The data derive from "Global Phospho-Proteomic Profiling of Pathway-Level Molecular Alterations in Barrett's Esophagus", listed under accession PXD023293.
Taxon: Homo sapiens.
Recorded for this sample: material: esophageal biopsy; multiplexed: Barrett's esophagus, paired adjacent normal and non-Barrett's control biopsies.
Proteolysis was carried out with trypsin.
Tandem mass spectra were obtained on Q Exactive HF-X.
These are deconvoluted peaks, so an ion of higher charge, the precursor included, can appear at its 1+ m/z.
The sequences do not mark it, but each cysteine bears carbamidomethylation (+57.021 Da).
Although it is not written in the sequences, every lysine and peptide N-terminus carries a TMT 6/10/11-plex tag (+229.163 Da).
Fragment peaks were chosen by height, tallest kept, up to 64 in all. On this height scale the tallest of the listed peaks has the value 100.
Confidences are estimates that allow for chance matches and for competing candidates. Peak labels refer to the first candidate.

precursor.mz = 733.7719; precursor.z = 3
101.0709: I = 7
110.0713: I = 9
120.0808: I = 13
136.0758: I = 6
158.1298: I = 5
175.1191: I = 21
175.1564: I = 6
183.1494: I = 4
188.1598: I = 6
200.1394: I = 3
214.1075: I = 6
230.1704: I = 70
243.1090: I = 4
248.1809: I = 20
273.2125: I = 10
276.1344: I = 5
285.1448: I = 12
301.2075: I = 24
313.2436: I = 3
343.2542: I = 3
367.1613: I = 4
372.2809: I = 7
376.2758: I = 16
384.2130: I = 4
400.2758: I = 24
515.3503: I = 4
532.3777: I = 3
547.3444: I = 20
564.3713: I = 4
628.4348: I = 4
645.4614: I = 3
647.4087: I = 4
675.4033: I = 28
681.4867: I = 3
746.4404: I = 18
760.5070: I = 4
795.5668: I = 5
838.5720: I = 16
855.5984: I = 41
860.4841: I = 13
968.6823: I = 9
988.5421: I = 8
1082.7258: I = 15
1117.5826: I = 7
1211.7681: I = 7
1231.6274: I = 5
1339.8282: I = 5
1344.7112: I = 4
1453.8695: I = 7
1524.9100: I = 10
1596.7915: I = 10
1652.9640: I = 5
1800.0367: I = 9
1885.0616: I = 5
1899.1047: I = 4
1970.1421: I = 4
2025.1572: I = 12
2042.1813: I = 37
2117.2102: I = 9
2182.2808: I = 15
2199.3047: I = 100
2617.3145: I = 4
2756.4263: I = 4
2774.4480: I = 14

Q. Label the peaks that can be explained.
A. 101.0709 (immonium Q); 120.0808 (immonium F); 175.1191 (y1); 230.1704 (cleaved tag); 243.1090 (internal-NQ); 273.2125 (a1); 276.1344 (internal-FQ); 301.2075 (b1); 372.2809 (a2); 400.2758 (b2); 515.3503 (y2-17); 532.3777 (y2); 547.3444 (b3); 628.4348 (y3-17); 645.4614 (y3); 647.4087 (a4); 675.4033 (b4); 681.4867 (internal-PILK); 746.4404 (b5); 838.5720 (y5-17); 855.5984 (y5); 860.4841 (b6); 968.6823 (y6); 988.5421 (b7); 1082.7258 (y7); 1117.5826 (b8); 1211.7681 (y8); 1231.6274 (b9); 1339.8282 (y9); 1344.7112 (b10); 1453.8695 (y10); 1524.9100 (y11); 1652.9640 (y12); 1800.0367 (y13); 1899.1047 (y14); 2199.3047 (parent)

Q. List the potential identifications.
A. AVFQANQENLPILKR
Est. probability: 0.99

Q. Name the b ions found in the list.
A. b1, b2, b3, b4, b5, b6, b7, b8, b9 and b10.